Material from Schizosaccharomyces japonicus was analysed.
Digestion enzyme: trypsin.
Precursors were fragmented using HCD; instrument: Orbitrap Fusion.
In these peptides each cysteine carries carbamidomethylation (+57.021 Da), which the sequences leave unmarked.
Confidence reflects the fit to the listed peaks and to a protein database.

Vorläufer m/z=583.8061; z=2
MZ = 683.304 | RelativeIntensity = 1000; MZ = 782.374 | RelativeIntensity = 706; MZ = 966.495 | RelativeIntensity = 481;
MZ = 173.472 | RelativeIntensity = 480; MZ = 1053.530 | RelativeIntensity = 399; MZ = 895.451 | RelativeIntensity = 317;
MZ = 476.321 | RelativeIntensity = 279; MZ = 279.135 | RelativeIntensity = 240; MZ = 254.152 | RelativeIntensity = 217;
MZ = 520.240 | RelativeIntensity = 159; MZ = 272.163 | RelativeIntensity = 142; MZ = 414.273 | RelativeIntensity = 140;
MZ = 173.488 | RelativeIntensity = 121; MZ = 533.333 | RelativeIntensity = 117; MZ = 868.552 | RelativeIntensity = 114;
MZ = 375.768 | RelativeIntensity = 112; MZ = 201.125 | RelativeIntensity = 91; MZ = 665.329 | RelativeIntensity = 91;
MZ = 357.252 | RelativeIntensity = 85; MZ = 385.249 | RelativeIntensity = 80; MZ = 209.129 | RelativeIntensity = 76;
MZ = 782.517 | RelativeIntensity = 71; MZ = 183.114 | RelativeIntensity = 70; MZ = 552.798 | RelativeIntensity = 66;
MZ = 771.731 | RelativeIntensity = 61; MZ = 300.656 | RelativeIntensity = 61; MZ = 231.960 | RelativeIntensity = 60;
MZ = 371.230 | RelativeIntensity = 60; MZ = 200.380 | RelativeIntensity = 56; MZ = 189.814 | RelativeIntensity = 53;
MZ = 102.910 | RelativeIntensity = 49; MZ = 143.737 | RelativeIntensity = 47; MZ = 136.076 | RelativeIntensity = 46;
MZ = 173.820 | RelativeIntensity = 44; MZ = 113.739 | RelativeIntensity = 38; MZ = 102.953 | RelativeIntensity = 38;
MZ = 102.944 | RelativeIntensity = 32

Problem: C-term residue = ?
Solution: R = arginine.

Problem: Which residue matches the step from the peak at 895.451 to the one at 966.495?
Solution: The gap equals 71.044 and corresponds to alanine (A), which has a residue mass of 71.037.

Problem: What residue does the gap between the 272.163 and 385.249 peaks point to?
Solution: The step is 113.086; leucine or isoleucine (L/I) has residue mass 113.084 and matches it.

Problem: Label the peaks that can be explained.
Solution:
136.076 imm(Y)
183.114 b2-H2O
201.125 b2
254.152 b3-H2O
272.163 b3
357.252 a4
371.230 int(SALV)
385.249 b4
520.240 y4
683.304 y5
782.374 y6
895.451 y7
966.495 y8
1053.530 y9

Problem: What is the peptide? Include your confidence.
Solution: ISALVYDETR
Confidence: 99%

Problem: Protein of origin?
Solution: Histone H4 (hhf3, B6JV96), residues 47 to 56.

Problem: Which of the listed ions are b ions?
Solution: b2, b3 and b4.

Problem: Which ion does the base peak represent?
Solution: Ion y5 is the peak at m/z 683.304: the last 5 residues (YDETR), charge 1+.